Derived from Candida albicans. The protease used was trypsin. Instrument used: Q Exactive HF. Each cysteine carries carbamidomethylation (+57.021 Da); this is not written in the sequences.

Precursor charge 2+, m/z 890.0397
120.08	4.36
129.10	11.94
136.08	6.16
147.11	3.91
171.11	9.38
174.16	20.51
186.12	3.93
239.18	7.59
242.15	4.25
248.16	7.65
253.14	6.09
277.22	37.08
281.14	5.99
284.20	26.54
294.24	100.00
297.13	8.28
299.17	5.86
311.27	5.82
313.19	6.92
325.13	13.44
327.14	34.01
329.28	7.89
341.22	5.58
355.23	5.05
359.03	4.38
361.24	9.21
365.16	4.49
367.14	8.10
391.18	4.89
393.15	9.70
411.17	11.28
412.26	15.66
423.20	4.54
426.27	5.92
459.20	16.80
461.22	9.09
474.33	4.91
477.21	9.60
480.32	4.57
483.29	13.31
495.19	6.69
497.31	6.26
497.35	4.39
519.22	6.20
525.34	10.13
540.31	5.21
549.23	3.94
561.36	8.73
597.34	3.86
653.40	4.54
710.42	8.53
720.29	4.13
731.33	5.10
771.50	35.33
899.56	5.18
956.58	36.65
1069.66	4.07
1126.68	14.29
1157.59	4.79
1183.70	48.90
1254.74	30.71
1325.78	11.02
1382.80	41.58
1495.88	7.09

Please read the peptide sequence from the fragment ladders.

The 2+ precursor ion, m/z 890.0397, has neutral mass 1778.065 Da.

y ions read from the C-terminal end; the starting point is water plus a proton (19.018):
y1 147.11: +128.09 = K
y2 248.16: +101.05 = T
y3 361.24: +113.08 = L/I
y4 474.33: +113.09 = L/I
y5 561.36: +87.03 = S
y7 771.50: +210.14 = a gap that could be L/I + P
y8 899.56: +128.06 = Q
y9 956.58: +57.02 = G
y10 1069.66: +113.08 = L/I
y11 1126.68: +57.02 = G
y12 1183.70: +57.02 = G
y13 1254.74: +71.04 = A
y14 1325.78: +71.04 = A
y15 1382.80: +57.02 = G
y16 1495.88: +113.08 = L/I
Last y -> MH+ (whole peptide): 283.19 = a stretch of undetermined residues

Take a proton (1.007) as the start and read the b series from the N-terminus:
b2 171.11: +170.10 = a gap that could be A + V, or G + L/I
b3 284.20: +113.09 = L/I
b ion 525.34: +241.14 = a gap that could be L/I + Q
b ion 653.40: +128.06 = a gap that could be Q, or A + G
b ion 710.42: +57.02 = G

From these steps alone: [gap 170.10]LLGAAGGLGQ[gap 210.14]SLLTK. Leu and Ile weigh the same, so both are written L.

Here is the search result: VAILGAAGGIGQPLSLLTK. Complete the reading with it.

170.10: VA, 170.106 by calculation
210.14: PL, 210.137 by calculation
The whole peptide comes to 1778.067 Da, against 1778.065 measured.

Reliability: 99%
Fragment ions:
- y1-H2O, 129.10
- y1, 147.11
- b2, 171.11
- internal LGA, 242.15
- y2, 248.16
- b3, 284.20
- internal IGQ, 299.17
- internal LGAA, 313.19
- internal AILG, 355.23
- y3, 361.24
- y4, 474.33
- a6, 497.35
- b6, 525.34
- y5, 561.36
- b8, 653.40
- b9, 710.42
- y7, 771.50
- y8, 899.56
- y9, 956.58
- y10, 1069.66
- y11, 1126.68
- y12, 1183.70
- y13, 1254.74
- y14, 1325.78
- y15, 1382.80
- y16, 1495.88